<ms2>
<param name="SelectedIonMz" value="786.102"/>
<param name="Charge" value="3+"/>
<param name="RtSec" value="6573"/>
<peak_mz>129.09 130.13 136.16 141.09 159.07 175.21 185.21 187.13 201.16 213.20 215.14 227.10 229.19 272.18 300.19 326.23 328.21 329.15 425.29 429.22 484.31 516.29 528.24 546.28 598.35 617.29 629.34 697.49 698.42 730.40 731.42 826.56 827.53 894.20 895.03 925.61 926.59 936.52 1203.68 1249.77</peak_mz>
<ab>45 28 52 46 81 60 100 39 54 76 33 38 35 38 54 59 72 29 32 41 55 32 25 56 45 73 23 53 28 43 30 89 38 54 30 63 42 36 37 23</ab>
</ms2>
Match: LWEVFVKEDATLVEVNPLVR
Confidence in the match: 99%
Alternative assignments: -
Mods: none
Calculated mass: 2355.2838 Da
Explained intensity: 39%
Bonds covered: 10 of 19
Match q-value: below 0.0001
Taxon: Mycolicibacterium smegmatis
Precursor neutral mass: 2355.284 Da
Peaks accounted for: 159.07 [Imm-W]; 175.21 [y1]; 272.18 [a2]; 300.19 [b2]; 429.22 [b3]; 484.31 [y4]; 516.29 [b8^2+]; 528.24 [b4]; 598.35 [y5]; 697.49 [y6]; 698.42 [y6 isotope]; 826.56 [y7]; 827.53 [y7 isotope]; 925.61 [y8]; 926.59 [y8 isotope]

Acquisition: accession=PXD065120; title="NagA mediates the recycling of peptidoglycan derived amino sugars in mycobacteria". The origin of the sample is Mycolicibacterium smegmatis. Cells grown in 7H9 to OD600 0.8, lysed by lysozyme, bead-beating and sonication; proteins run briefly on SDS-PAGE, in-gel trypsin digestion; nanoLC on Orbitrap Fusion, HCD, label-free. Experimental condition: material: whole cells; medium: Middlebrook 7H9; time: mid-exponential phase (OD600 0.8); genotype: wild type. The protease used was trypsin. Tandem mass spectra were obtained on Orbitrap Fusion. Expect fragment mass errors of up to 0.5 m/z.